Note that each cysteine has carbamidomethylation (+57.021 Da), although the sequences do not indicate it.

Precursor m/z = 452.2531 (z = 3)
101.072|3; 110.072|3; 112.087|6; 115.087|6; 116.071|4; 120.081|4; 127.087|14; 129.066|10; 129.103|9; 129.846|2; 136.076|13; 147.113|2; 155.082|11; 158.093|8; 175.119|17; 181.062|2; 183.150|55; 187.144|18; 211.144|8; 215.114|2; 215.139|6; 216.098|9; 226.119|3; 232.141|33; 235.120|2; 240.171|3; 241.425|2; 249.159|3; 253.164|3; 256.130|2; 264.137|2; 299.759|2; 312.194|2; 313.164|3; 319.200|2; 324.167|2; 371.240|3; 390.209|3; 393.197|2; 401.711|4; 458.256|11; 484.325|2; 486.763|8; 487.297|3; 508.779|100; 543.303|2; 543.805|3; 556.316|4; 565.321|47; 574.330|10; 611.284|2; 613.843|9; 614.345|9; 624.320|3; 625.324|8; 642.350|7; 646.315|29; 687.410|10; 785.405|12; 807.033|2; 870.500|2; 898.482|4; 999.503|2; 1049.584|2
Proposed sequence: AGPITIRPTSEGR
Estimated confidence: confident
Modified residues: none; Molecular formula: C57H99N19O19; Calculated mass: 1353.7365 Da; Mass error: +0.7 ppm; Explained intensity: 74%; Bond coverage: 8 of 12; Source protein: Phenazine biosynthesis PhzC/PhzF protein (NCU11356, A7UWZ8); Organism: Neurospora crassa; Measured neutral mass: 1353.737 Da
Fragment matches: 101.072 [a2], 112.087 [imm R-NH3], 127.087 [internal-GP-CO], 129.066 [b2], 155.082 [internal-GP], 158.093 [y1-NH3], 175.119 [y1], 183.150 [internal-PI-CO], 187.144 [internal-IT-CO], 211.144 [internal-PI], 215.114 [y2-NH3], 215.139 [internal-IT], 216.098 [y4-NH3^2+], 226.119 [b3], 232.141 [y2], 312.194 [internal-PIT], 371.240 [internal-TIR], 393.197 [y7-NH3^2+], 401.711 [y7^2+], 458.256 [y8^2+], 484.325 [internal-ITIR], 508.779 [y9^2+], 556.316 [y10-H2O^2+], 565.321 [y10^2+], 613.843 [y11^2+], 614.345 [y11^2+ 13C], 646.315 [y6], 898.482 [y8-NH3]

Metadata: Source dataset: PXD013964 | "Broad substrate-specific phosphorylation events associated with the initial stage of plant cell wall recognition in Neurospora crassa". Material from Neurospora crassa was analysed. Conditions of this sample: strain: FGSC 2489; genotype: wild type; medium: Vogel's salts, pre-grown on 2% sucrose; treatment: D-galacturonic acid + L-rhamnose; dose: 1 mM each; time: 2 minute. The protein sample was treated with trypsin for digestion. The peptides were measured on Q Exactive.